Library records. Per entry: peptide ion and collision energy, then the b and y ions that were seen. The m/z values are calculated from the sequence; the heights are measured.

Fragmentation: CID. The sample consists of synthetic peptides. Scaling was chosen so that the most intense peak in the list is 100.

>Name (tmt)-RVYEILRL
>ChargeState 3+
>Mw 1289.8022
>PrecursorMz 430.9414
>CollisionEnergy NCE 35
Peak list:
• 132.102 — 2 <y1+>;
• 193.639 — 23 <b1++>;
• 201.147 — 1 <y3++>;
• 243.174 — 6 <b2++>;
• 257.689 — 2 <y4++>;
• 288.203 — 18 <y2+>;
• 324.705 — 11 <b3++>;
• 386.271 — 4 <b1+>;
• 389.226 — 100 <b4++>;
• 401.287 — 66 <y3+>;
• 403.742 — 12 <y6++>;
• 445.768 — 32 <b5++>;
• 502.311 — 53 <b6++>;
• 514.371 — 74 <y4+>;
• 580.361 — 13 <b7++>;
• 643.414 — 29 <y5+>;
• 777.446 — 2 <b4+>;
• 806.477 — 10 <y6+>;
• 890.530 — 4 <b5+>;
• 905.545 — 3 <y7+>
END

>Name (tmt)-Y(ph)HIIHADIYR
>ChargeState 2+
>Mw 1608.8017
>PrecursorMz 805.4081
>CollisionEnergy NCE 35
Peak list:
• 338.182 — 5 <y2+>;
• 451.266 — 67 <y3+>;
• 473.200 — 23 <b1+>;
• 487.247 — 4 <b5++>;
• 566.293 — 18 <y4+>;
• 569.312 — 3 <y9++>;
• 580.279 — 8 <b7++>;
• 610.259 — 23 <b2+>;
• 637.330 — 39 <y5+>;
• 718.352 — 17 <b9++>;
• 723.343 — 32 <b3+>;
• 774.389 — 100 <y6+>;
• 836.427 — 56 <b4+>;
• 887.473 — 27 <y7+>;
• 973.486 — 19 <b5+>;
• 1000.557 — 12 <y8+>;
• 1044.523 — 14 <b6+>;
• 1137.616 — 20 <y9+>;
• 1159.550 — 62 <b7+>;
• 1272.634 — 6 <b8+>;
• 1435.697 — 7 <b9+>
END

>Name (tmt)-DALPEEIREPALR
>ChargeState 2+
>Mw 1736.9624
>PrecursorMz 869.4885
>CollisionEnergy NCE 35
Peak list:
• 345.197 — 13 <b1+>;
• 416.234 — 11 <b2+>;
• 427.764 — 4 <y7++>;
• 456.293 — 28 <y4+>;
• 492.285 — 2 <y8++>;
• 529.318 — 19 <b3+>;
• 577.324 — 1 <b8++>;
• 585.336 — 5 <y5+>;
• 605.333 — 9 <y10++>;
• 626.371 — 1 <b4+>;
• 641.846 — 3 <b9++>;
• 661.875 — 3 <y11++>;
• 690.372 — 1 <b10++>;
• 697.394 — 100 <y12++>;
• 725.891 — 2 <b11++>;
• 741.437 — 3 <y6+>;
• 755.414 — 12 <b5+>;
• 782.433 — 8 <b12++>;
• 854.521 — 10 <y7+>;
• 884.456 — 11 <b6+>;
• 983.563 — 5 <y8+>;
• 997.540 — 3 <b7+>;
• 1153.641 — 4 <b8+>;
• 1209.659 — 8 <y10+>;
• 1282.684 — 18 <b9+>;
• 1322.743 — 1 <y11+>;
• 1393.780 — 4 <y12+>;
• 1563.858 — 8 <b12+>
END

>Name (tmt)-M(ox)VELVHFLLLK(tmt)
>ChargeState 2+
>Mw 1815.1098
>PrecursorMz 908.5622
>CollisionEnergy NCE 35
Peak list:
• 376.276 — 45 <y1+>;
• 377.206 — 22 <b1+>;
• 431.802 — 1 <y5++>;
• 476.274 — 2 <b2+>;
• 477.768 — 30 <b6++>;
• 489.360 — 26 <y2+>;
• 549.865 — 3 <y7++>;
• 551.302 — 8 <b7++>;
• 602.444 — 23 <y3+>;
• 605.317 — 59 <b3+>;
• 606.408 — 63 <y8++>;
• 607.844 — 90 <b8++>;
• 664.386 — 3 <b9++>;
• 670.929 — 3 <y9++>;
• 715.528 — 26 <y4+>;
• 718.401 — 21 <b4+>;
• 720.463 — 8 <y10++>;
• 720.928 — 8 <b10++>;
• 817.469 — 60 <b5+>;
• 862.596 — 54 <y5+>;
• 954.528 — 17 <b6+>;
• 999.655 — 100 <y6+>;
• 1098.724 — 22 <y7+>;
• 1101.596 — 11 <b7+>;
• 1211.808 — 34 <y8+>;
• 1214.681 — 18 <b8+>;
• 1327.765 — 14 <b9+>;
• 1340.850 — 18 <y9+>;
• 1439.919 — 17 <y10+>;
• 1440.849 — 22 <b10+>
END

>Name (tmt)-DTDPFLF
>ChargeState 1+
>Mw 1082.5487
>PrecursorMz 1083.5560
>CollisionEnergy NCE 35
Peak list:
• 345.197 — 4 <b1+>;
• 446.245 — 4 <b2+>;
• 561.272 — 100 <b3+>;
• 658.325 — 2 <b4+>;
• 805.393 — 18 <b5+>;
• 918.477 — 40 <b6+>
END

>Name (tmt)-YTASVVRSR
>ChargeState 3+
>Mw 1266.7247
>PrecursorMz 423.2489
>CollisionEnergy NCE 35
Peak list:
• 131.579 — 12 <y2++>;
• 175.119 — 35 <y1+>;
• 209.630 — 4 <y3++>;
• 259.164 — 12 <y4++>;
• 262.151 — 42 <y2+>;
• 308.698 — 19 <y5++>;
• 352.214 — 19 <y6++>;
• 387.733 — 31 <y7++>;
• 393.234 — 31 <b1+>;
• 438.257 — 46 <y8++>;
• 494.281 — 54 <b2+>;
• 503.798 — 65 <b7++>;
• 517.320 — 23 <y4+>;
• 547.314 — 77 <b8++>;
• 565.318 — 73 <b3+>;
• 616.389 — 8 <y5+>;
• 652.350 — 100 <b4+>;
• 703.421 — 8 <y6+>;
• 751.419 — 35 <b5+>;
• 850.487 — 4 <b6+>
END

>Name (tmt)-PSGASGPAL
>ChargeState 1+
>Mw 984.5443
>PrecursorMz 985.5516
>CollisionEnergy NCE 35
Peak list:
• 414.255 — 21 <b2+>;
• 471.276 — 34 <b3+>;
• 515.282 — 1 <y6+>;
• 542.314 — 72 <b4+>;
• 629.346 — 83 <b5+>;
• 686.367 — 93 <b6+>;
• 783.420 — 13 <b7+>;
• 854.457 — 100 <b8+>
END

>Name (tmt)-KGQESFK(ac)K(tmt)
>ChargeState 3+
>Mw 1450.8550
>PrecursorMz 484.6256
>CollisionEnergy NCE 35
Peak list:
• 188.642 — 3 <y1++>;
• 272.176 — 7 <b3++>;
• 273.694 — 26 <y2++>;
• 336.698 — 9 <b4++>;
• 347.228 — 38 <y3++>;
• 358.265 — 3 <b1+>;
• 376.276 — 100 <y1+>;
• 380.214 — 21 <b5++>;
• 390.744 — 33 <y4++>;
• 415.287 — 12 <b2+>;
• 453.748 — 66 <b6++>;
• 455.266 — 18 <y5++>;
• 519.295 — 2 <y6++>;
• 538.801 — 65 <b7++>;
• 543.345 — 14 <b3+>;
• 546.381 — 87 <y2+>;
• 547.806 — 23 <y7++>;
• 672.388 — 19 <b4+>;
• 693.450 — 16 <y3+>;
• 759.420 — 10 <b5+>;
• 780.482 — 6 <y4+>;
• 906.488 — 6 <b6+>
END